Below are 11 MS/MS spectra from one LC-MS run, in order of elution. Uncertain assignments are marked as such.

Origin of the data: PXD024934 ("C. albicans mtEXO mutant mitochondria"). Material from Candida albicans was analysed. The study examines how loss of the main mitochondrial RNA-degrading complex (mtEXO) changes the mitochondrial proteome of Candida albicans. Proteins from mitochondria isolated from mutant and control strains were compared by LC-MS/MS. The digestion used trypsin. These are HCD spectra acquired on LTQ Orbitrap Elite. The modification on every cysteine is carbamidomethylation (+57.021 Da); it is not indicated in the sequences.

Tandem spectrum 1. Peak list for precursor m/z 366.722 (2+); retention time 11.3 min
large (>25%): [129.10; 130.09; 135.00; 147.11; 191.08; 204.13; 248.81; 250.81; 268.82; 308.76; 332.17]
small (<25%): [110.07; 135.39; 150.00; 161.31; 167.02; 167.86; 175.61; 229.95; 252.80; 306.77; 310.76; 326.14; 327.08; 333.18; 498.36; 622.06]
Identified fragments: nothing assigned
Proposed sequence: no confident match

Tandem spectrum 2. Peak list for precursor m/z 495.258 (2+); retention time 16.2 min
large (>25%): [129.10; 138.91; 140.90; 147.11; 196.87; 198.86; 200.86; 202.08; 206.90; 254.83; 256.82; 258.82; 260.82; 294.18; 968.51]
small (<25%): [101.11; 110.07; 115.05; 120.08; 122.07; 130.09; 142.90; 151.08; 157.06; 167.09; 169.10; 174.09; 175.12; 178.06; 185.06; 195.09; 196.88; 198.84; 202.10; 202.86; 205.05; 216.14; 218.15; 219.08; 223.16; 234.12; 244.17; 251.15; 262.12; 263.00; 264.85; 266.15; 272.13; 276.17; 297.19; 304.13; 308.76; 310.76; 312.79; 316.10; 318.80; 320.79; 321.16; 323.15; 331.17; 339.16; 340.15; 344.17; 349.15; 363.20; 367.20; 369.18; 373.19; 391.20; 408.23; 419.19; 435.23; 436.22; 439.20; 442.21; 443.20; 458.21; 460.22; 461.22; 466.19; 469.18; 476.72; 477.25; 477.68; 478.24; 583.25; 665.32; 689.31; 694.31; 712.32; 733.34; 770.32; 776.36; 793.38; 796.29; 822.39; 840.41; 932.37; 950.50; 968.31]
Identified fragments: nothing assigned
Proposed sequence: not identified

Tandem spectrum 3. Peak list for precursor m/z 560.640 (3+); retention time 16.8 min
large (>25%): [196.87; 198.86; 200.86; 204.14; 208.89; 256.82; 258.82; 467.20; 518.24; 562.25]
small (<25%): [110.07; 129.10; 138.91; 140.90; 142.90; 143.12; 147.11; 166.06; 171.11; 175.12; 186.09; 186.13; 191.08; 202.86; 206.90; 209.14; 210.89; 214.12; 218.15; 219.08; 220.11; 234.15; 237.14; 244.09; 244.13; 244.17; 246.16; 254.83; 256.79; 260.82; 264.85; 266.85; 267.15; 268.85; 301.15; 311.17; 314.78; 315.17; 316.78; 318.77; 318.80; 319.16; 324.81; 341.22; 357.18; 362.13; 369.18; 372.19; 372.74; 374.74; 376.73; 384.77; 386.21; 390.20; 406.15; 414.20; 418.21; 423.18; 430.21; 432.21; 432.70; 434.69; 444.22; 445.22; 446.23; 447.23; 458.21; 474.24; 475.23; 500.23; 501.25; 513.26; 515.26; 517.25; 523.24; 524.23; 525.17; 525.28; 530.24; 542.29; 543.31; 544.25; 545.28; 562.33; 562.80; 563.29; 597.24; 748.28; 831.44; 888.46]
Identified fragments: nothing assigned
Proposed sequence: unknown

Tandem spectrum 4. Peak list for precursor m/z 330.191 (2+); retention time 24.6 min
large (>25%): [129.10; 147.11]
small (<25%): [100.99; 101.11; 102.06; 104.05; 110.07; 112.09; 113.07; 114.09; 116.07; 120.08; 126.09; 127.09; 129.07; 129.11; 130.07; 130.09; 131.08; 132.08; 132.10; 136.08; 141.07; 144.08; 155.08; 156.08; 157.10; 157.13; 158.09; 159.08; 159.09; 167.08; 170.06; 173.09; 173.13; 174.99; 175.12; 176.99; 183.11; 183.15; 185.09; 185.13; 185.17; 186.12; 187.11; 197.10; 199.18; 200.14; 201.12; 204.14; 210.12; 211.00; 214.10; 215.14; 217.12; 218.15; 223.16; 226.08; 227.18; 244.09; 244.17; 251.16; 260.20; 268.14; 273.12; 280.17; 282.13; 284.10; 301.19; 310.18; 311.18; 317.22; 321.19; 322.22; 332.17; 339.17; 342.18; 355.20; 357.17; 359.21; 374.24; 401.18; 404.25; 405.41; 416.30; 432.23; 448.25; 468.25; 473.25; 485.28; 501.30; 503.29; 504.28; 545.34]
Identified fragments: 147.11 y1 +K; 204.14 y2 +G; 317.22 y3 +L; 404.25 y4 +S; 501.30 y5 +P; 251.16 y5++; 159.08 b2 +GT; 129.10 y1-H2O; 130.09 y1-NH3; 186.12 y2-H2O; 187.11 y2-NH3; 141.07 b2-H2O; 131.08 a2; 321.19 p-H2O++; 101.11 imm. K
Proposed sequence: GTPSLGK
Confidence: 0.75
Other candidates: nothing close

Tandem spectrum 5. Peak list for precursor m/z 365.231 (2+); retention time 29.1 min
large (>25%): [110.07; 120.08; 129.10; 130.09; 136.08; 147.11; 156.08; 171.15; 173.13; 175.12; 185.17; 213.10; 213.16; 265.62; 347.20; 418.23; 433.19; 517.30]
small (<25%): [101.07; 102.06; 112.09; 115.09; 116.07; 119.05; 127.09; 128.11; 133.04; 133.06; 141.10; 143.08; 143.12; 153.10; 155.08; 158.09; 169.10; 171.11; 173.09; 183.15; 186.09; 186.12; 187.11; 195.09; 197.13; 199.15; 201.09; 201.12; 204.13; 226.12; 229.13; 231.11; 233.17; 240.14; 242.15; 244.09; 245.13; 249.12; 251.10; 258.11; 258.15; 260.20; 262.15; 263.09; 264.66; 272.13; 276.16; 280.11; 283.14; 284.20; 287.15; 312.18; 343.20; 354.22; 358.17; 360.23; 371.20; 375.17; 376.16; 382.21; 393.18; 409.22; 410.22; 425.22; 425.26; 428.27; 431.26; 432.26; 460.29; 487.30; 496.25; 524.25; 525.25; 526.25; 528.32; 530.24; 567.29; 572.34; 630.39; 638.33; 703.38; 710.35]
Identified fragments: 147.11 y1 +K; 276.16 y2 +E; 347.20 y3 +A; 418.23 y4 +A; 517.30 y5 +V; 630.39 y6 +L; 213.16 b2 +VL; 129.10 y1-H2O; 130.09 y1-NH3; 258.15 y2-H2O; 185.17 a2; 242.15 int. VAA; 272.13 int. AAE; 284.20 int. LVA; 371.20 int. VAAE; 102.06 imm. E
Proposed sequence: VLVAAEK
Confidence: 0.95
Other candidates: nothing close
Mods: none
Formula: C33H60N8O10
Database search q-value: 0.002

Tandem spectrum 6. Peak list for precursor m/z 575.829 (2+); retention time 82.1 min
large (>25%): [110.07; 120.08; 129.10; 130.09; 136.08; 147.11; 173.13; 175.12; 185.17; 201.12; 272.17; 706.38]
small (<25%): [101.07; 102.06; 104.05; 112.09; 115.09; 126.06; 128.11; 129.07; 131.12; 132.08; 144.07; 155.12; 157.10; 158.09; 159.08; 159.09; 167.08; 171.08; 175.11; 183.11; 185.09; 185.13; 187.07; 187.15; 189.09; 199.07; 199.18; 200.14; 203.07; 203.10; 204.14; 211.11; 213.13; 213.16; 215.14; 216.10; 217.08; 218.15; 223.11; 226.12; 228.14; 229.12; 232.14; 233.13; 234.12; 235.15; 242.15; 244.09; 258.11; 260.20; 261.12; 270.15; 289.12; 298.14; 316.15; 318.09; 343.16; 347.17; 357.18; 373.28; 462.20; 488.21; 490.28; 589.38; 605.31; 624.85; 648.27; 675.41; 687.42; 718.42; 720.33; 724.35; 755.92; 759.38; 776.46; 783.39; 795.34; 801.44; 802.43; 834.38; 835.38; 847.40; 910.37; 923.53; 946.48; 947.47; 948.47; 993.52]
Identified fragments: 147.11 y1 +K; 204.14 y2 +G; 675.41 y7; 776.46 y8 +T; 923.53 y9 +F; 228.14 b2 +IN; 129.10 y1-H2O; 130.09 y1-NH3; 211.11 b2-NH3; 200.14 a2; 120.08 imm. F
Proposed sequence: INFTGSTLIGK
Confidence: 0.75
Other candidates: nothing close

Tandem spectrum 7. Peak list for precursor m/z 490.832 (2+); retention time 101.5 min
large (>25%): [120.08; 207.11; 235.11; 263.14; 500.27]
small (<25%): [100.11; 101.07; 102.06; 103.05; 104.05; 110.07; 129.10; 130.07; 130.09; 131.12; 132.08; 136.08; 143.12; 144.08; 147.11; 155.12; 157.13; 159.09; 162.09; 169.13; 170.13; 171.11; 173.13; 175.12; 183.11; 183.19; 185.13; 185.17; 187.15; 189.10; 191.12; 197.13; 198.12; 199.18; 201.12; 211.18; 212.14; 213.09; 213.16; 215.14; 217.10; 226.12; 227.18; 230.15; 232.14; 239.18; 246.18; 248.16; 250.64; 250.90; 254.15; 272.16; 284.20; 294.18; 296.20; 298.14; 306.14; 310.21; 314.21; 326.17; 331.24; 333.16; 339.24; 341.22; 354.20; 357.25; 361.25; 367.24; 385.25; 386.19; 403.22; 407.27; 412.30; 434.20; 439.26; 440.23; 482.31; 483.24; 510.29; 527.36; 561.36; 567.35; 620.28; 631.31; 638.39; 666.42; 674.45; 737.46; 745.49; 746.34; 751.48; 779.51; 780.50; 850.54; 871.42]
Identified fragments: nothing assigned
Proposed sequence: unassigned
Some peaks fit a peptide that may have been co-isolated: SFALSLITK, charge 2, m/z 490.30; its peaks: 147.11 y1; 235.11 b2; 248.16 y2; 306.14 b3; 361.25 y3; 561.36 y5; 674.45 y6; 745.49 y7

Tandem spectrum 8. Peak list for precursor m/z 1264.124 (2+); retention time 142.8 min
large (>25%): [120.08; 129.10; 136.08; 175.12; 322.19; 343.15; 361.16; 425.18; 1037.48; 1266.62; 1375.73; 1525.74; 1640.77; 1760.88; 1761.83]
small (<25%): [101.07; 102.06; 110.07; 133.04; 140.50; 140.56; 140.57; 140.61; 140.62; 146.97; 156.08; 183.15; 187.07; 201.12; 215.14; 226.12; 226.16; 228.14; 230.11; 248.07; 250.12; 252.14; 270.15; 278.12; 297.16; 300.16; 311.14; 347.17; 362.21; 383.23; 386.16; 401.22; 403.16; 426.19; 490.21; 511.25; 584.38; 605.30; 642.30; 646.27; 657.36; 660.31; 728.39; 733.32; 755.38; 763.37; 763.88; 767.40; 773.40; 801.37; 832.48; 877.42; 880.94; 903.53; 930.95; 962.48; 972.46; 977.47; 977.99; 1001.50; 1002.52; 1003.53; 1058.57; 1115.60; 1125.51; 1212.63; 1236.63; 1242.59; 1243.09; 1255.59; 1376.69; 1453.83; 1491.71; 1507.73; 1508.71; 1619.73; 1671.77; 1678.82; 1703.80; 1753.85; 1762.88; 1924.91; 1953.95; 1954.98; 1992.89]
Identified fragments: 362.21 y3 +NTK; 605.30 y5 +NE; 1003.53 y8 +ELR; 1525.74 y12; 763.37 y12++; 1640.77 y13 +D; 1753.85 y14 +I; 877.42 y14++; 962.48 y16++ +GL; 201.12 b2 +IS; 361.16 b3 +C; 660.31 b6 +IEG; 773.40 b7 +L; 1001.50 b9 +ID; 129.10 y1-H2O; 1507.73 y12-H2O; 1508.71 y12-NH3; 343.15 b3-H2O; 642.30 b6-H2O; 755.38 b7-H2O; 300.16 int. IEG; 403.16 int. CIE; 102.06 imm. E; 120.08 imm. F; 133.04 imm. C(cam); 136.08 imm. Y
Proposed sequence: ISCIEGLIDPYFDELRNENTK with an M+1 precursor
Confidence: 0.90
Other candidates: nothing close
Mods: only the fixed ones
Formula: C110H172N28O38S

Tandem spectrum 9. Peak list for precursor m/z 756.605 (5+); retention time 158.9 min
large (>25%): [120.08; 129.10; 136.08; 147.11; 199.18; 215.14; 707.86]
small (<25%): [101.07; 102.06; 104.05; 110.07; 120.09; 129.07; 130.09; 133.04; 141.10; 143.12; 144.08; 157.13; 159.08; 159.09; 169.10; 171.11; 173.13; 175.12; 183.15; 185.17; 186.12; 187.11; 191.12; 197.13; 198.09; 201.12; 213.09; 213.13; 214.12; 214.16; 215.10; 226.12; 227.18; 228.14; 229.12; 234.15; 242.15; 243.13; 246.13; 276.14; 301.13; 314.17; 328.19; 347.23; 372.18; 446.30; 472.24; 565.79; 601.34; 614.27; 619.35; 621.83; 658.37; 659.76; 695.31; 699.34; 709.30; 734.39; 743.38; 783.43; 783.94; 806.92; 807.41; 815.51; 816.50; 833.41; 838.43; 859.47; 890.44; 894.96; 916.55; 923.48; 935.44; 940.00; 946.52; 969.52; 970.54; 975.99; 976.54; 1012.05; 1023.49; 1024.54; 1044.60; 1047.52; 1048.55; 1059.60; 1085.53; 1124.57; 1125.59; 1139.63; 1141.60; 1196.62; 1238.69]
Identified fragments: nothing assigned
Proposed sequence: not identified

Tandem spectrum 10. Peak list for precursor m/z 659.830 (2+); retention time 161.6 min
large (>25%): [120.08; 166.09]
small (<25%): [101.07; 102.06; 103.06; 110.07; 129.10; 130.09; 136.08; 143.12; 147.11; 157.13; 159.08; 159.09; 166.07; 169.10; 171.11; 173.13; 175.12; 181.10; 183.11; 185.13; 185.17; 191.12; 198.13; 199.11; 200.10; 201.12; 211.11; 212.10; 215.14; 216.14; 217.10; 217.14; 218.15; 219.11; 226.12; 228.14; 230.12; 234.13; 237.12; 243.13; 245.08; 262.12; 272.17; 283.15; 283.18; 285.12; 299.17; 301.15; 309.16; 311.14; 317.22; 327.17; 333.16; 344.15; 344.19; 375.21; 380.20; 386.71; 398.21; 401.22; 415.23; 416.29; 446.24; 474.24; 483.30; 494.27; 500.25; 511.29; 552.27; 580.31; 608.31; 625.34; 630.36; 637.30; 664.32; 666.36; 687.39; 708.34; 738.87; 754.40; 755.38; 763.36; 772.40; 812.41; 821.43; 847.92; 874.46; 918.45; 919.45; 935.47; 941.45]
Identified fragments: nothing assigned
Proposed sequence: no confident match

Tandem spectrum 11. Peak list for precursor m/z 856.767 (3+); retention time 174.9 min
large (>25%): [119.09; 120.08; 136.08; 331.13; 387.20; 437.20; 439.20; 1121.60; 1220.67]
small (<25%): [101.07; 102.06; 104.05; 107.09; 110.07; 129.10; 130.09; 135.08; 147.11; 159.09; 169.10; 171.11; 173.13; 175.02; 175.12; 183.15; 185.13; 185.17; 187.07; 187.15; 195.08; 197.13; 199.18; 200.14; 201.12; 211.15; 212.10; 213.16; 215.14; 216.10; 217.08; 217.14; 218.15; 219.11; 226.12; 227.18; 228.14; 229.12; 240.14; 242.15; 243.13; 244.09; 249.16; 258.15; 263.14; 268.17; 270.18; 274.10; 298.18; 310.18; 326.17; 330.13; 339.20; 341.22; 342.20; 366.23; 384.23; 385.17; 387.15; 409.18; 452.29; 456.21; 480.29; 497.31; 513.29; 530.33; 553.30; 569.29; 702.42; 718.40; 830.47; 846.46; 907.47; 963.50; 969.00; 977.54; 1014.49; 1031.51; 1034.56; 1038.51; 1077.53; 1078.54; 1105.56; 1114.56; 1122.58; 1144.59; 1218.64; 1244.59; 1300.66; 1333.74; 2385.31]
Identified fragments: nothing assigned
Proposed sequence: not identified